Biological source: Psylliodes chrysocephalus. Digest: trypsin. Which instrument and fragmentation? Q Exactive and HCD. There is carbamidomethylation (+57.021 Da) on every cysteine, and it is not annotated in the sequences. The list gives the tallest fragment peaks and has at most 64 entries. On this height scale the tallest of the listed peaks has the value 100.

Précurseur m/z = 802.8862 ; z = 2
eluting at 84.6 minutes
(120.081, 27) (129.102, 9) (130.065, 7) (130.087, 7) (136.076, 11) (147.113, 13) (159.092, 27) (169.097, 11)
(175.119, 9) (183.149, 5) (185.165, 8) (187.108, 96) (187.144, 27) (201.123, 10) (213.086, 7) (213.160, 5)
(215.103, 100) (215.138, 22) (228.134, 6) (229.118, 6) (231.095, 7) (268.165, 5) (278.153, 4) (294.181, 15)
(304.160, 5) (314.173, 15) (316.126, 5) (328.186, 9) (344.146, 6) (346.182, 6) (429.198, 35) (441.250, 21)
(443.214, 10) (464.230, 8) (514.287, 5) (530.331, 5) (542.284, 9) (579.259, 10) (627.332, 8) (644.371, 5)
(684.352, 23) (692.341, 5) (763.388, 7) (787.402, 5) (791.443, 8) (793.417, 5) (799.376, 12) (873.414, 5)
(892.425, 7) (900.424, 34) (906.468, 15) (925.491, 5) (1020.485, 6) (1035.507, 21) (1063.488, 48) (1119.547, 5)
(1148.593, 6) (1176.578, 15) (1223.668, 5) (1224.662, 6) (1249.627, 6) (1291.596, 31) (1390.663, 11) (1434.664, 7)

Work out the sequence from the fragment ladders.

The precursor has m/z 802.8862 and charge 2+, which gives a neutral mass of 1603.758 Da.

Series: y; read from: C-terminus; start: water plus a proton (19.018):
y1 147.113: +128.095 = K
y2 294.181: +147.068 = F
y3 441.250: +147.069 = F
y4 627.332: +186.082 = W
y5 684.352: +57.020 = G
y6 799.376: +115.024 = D
y7 900.424: +101.048 = T
y8 1063.488: +163.064 = Y
y9 1176.578: +113.090 = L/I
y10 1291.596: +115.018 = D
y11 1390.663: +99.067 = V
Intact peptide (MH+) less the final y ion: 214.10 = possibly D + V

With a proton (1.007) as the starting point, the b ladder from the N-terminus reads:
b2 215.103: +214.096 = possibly D + V
b3 314.173: +99.070 = V
b4 429.198: +115.025 = D
b5 542.284: +113.086 = L/I

Partial sequence: [214.096 Da]VDLYTDGWFFK. L = Leu or Ile.

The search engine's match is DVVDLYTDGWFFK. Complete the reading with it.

214.096: DV, 214.095 by calculation
Peptide mass: 1603.756 Da (calculated).

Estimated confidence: 0.99
Matched peaks: 147.113 [y1] | 294.181 [y2] | 441.250 [y3] | 627.332 [y4] | 684.352 [y5] | 799.376 [y6] | 900.424 [y7] | 1063.488 [y8] | 1176.578 [y9] | 1291.596 [y10] | 1390.663 [y11] | 215.103 [b2] | 314.173 [b3] | 429.198 [b4] | 542.284 [b5] | 129.102 [y1-18] | 130.087 [y1-17] | 187.108 [a2] | 514.287 [a5] | 201.123 [int. DL-28] | 229.118 [int. DL] | 328.186 [int. VDL] | 120.081 [Imm-F] | 136.076 [Imm-Y] | 159.092 [Imm-W]